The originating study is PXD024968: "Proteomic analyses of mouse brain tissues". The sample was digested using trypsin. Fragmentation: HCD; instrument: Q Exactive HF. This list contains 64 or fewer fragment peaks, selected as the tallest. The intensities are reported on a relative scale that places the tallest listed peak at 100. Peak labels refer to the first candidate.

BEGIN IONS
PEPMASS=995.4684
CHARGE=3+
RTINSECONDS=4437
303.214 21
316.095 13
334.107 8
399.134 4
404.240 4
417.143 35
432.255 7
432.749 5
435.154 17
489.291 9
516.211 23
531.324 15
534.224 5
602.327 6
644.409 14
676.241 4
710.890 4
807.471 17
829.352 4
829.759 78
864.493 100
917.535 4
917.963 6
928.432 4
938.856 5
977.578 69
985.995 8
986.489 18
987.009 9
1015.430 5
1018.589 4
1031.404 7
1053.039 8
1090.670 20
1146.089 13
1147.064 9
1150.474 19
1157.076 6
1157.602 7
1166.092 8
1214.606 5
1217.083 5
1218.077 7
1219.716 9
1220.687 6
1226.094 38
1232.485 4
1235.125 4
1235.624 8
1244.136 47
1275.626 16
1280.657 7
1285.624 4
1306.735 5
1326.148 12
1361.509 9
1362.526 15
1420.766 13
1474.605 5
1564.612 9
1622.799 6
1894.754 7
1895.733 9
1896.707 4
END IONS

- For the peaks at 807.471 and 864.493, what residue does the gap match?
  A residue mass of 57.021, that of glycine (G), matches the observed gap of 57.022.

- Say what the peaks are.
  303.214 y2
432.255 y3
531.324 y4
644.409 y5
807.471 y6
404.240 y6^2
864.493 y7
432.749 y7^2
977.578 y8
489.291 y8^2
1090.670 y9
1219.716 y10
1306.735 y11
1420.766 y13
710.890 y13^2
917.963 y17^2
1053.039 y19^2
1146.089 y20^2
1226.094 y21^2
1275.626 y22^2
1326.148 y23^2
334.107 b3
435.154 b4
534.224 b5
1150.474 b9
1564.612 b13
1894.754 b17
987.009 y18-H2O^2
1217.083 y21-H2O^2
316.095 b3-H2O
417.143 b4-H2O
516.211 b5-H2O
676.241 b6-H2O
938.856 b17-H2O^2

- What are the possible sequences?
  DSMTVC[Carbamidomethyl]WNRPDSDGGSEIIGYIVEKR
Confidence: 0.99

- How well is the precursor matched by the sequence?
  Calc. m/z 995.4674, error +1.0 ppm.